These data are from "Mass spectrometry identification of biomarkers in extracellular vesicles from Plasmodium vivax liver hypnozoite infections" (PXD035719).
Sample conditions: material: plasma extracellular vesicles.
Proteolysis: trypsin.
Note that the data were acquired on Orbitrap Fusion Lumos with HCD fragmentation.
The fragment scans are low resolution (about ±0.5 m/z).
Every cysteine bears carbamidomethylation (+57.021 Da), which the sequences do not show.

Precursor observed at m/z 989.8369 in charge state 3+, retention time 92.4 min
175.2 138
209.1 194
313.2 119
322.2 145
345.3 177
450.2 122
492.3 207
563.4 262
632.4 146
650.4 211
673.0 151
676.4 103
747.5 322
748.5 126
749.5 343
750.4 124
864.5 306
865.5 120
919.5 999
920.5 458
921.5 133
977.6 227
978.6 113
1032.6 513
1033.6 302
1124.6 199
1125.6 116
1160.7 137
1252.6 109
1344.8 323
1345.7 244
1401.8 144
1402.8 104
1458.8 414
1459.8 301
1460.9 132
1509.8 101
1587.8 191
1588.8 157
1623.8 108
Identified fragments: 175.2 [y1] | 209.1 [b2] | 322.2 [b3] | 345.3 [y3] | 450.2 [b4] | 492.3 [y4] | 563.4 [y5] | 632.4 [b6-H2O] | 650.4 [b6] | 673.0 [y13^2+] | 676.4 [y6] | 747.5 [y7] | 748.5 [y7 isotope] | 749.5 [b7] | 750.4 [b7 isotope] | 864.5 [b8] | 865.5 [b8 isotope] | 919.5 [y9] | 920.5 [y9 isotope] | 977.6 [b9] | 978.6 [b9 isotope] | 1032.6 [y10] | 1033.6 [y10 isotope] | 1124.6 [b10] | 1125.6 [b10 isotope] | 1160.7 [y11] | 1252.6 [b11] | 1344.8 [y13] | 1345.7 [y13 isotope] | 1401.8 [y14] | 1402.8 [y14 isotope] | 1458.8 [y15] | 1459.8 [y15 isotope] | 1509.8 [b13] | 1587.8 [y16] | 1588.8 [y16 isotope] | 1623.8 [b15]
Assignment: AHLQSLVDLM[Oxidation]QQEGGPSQIGDALAFAVR [confident]
Chemical formula: C128H207N37O42S
Error: -1.1 ppm
Share of listed intensity explained: 96%
Backbone bonds with an ion: 22 of 27
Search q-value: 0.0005
Order taken from the database: A1-H2, S5-L6, P16-S17, G20-D21, A26-V27